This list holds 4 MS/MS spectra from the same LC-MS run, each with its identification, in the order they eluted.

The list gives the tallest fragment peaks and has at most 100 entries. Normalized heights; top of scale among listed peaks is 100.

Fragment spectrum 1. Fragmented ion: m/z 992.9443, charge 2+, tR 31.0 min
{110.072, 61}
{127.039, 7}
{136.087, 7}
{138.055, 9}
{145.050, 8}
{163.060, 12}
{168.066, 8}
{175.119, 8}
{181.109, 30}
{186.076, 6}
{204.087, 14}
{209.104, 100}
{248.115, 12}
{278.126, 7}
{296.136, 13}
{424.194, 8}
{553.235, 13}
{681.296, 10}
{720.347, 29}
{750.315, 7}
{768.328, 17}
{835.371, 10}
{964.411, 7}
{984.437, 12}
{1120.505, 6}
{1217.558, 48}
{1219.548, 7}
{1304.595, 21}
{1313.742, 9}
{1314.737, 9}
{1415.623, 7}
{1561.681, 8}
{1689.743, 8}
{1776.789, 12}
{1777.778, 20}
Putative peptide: HASQEQSPGVEDANC[Carbamidomethyl]VTR (confident, 99%)
PTMs: carbamidomethylation on C15; Elemental formula: C78H125N27O32S; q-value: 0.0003; Cleavage: one end was not made by the enzyme
Ion assignments: imm(H) at 110.072; y1 at 175.119; a2 at 181.109; b2 at 209.104; b3-H2O at 278.126; b3 at 296.136; b4 at 424.194; b5 at 553.235; b6 at 681.296; y6 at 720.347; b7-H2O at 750.315; b7 at 768.328; y7 at 835.371; y8 at 964.411; precursor-NH3(2+) at 984.437; y10 at 1120.505; y11 at 1217.558; y12 at 1304.595; y13-NH3 at 1415.623; y14 at 1561.681; y15 at 1689.743; y16 at 1776.789; y16 iso1 at 1777.778

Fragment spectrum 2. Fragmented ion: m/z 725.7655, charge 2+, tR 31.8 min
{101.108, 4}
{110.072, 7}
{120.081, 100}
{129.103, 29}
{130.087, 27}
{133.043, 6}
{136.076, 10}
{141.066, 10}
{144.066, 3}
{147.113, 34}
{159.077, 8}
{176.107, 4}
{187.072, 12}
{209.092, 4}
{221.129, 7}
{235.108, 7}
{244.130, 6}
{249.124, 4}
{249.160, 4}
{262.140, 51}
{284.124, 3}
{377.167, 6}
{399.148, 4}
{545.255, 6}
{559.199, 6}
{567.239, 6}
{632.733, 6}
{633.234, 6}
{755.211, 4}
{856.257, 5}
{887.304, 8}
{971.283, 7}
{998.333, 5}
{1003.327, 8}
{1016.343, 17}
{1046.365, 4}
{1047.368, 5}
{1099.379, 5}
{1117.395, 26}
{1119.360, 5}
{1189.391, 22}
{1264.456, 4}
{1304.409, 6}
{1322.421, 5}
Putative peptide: ADFTEC[Carbamidomethyl]C[Carbamidomethyl]PADDK with a sodium ion in place of a proton (+21.982 Da) (unlocalised) (fairly confident, 90%)
Ion assignments: imm(K) at 101.108; imm(F) at 120.081; y1-H2O at 129.103; y1-NH3 at 130.087; imm(C(cam)) at 133.043; y1 at 147.113; a2 at 159.077; b2 at 187.072; int(FT-CO) at 221.129; y2-H2O at 244.130; int(FT) at 249.124; y2 at 262.140; y3 at 399.148; y9(2+) at 559.199; y5 at 567.239; y10(2+) at 632.733; y10(2+) iso1 at 633.234; y7 at 887.304; y8-H2O at 998.333; y8 at 1016.343; y9-H2O at 1099.379; y9 at 1117.395; b10 at 1189.391; y10 at 1264.456; b11 at 1304.409

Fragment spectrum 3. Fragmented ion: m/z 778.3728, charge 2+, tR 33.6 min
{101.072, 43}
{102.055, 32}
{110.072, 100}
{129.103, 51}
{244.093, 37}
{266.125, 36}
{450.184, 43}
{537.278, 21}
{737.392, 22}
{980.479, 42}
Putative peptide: HQGTITVNEEGTQAA (fairly confident, 90%)
PTMs: none; Elemental formula: C63H102N20O26; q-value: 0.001; Cleavage: one end was not made by the enzyme
Ion assignments: imm(Q) at 101.072; imm(E) at 102.055; imm(H) at 110.072; int(NE) at 244.093; b2 at 266.125; b5 at 537.278; b7 at 737.392; b9 at 980.479

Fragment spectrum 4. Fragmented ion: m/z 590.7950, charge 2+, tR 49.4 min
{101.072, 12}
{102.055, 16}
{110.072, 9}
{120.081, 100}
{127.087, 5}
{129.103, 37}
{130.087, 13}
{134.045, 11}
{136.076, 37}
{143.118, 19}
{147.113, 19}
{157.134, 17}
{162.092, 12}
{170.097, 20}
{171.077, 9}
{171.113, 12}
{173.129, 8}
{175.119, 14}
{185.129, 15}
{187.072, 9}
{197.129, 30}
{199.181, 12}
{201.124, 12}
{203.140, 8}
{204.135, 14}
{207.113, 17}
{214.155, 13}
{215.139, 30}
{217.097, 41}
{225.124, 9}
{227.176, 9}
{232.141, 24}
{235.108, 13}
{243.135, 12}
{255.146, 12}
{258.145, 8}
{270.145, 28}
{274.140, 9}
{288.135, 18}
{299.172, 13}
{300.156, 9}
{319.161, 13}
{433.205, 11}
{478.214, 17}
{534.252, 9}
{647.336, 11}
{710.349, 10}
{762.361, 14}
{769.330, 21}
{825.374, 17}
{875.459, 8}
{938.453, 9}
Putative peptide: FSALDLTNN[Deamidated]GK (confident, 98%)
PTMs: deamidation on N9; Elemental formula: C51H81N13O19; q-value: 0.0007
Ion assignments: imm(F) at 120.081; y1-H2O at 129.103; y1-NH3 at 130.087; y1 at 147.113; y2 at 204.135; a2 at 207.113; b2-H2O at 217.097; b2 at 235.108; b3-H2O at 288.135; int(ALD) at 300.156; y3 at 319.161; y4 at 433.205; b5 at 534.252; b6 at 647.336; y7 at 762.361; y8 at 875.459

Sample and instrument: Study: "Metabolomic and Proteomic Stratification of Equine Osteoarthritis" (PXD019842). The sample was obtained from Equus caballus. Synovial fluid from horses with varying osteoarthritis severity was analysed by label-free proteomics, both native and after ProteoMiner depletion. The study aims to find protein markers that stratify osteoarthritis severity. Experimental condition: material: synovial fluid; extract: ProteoMiner depleted. Proteolysis was carried out with trypsin. Data acquired on Q Exactive.